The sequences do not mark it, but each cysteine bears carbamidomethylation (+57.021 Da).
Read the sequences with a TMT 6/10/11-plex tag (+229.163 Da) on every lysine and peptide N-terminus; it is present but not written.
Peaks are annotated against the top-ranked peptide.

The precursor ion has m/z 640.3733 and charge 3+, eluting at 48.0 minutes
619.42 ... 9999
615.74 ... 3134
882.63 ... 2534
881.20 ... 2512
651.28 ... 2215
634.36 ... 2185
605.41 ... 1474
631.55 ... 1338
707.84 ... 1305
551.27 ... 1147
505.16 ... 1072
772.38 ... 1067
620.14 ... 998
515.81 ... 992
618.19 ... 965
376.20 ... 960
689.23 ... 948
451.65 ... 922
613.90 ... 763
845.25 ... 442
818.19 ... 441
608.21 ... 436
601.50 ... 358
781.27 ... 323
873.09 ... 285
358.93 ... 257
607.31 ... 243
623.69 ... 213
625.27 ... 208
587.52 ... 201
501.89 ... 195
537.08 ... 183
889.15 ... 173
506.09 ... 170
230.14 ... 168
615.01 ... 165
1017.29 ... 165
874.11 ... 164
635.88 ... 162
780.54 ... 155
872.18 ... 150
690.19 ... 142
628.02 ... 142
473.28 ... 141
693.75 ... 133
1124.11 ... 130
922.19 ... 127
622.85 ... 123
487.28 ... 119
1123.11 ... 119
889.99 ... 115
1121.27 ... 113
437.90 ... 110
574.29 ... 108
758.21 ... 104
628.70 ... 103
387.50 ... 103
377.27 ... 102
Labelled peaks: {"y1 +K": 376.20, "y2 +E": 505.16, "y3 +L": 618.19, "y4 +A": 689.23, "y5 +E": 818.19, "y10++": 781.27, "b4++": 451.65, "b5++ +Q": 515.81, "b6++ +A": 551.27, "b7++ +E": 615.74, "b8++ +A": 651.28, "b9++ +L": 707.84, "b10++ +E": 772.38, "p-H2O+++": 634.36, "y1 13C": 377.27, "y2 13C": 506.09, "y4 13C": 690.19}
Best candidate: EKGEQAEALEK (confidence 0.99)
Elemental formula: C75[13C]12H146N17[15N]3O27
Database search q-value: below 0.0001
Order not shown by the fragments: K2-E4

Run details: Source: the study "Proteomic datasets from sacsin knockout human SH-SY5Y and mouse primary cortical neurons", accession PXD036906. Taxon: Mus musculus. Proteins were proteolysed with trypsin. Fragmentation | CID. Fragment tolerance: 0.5 m/z.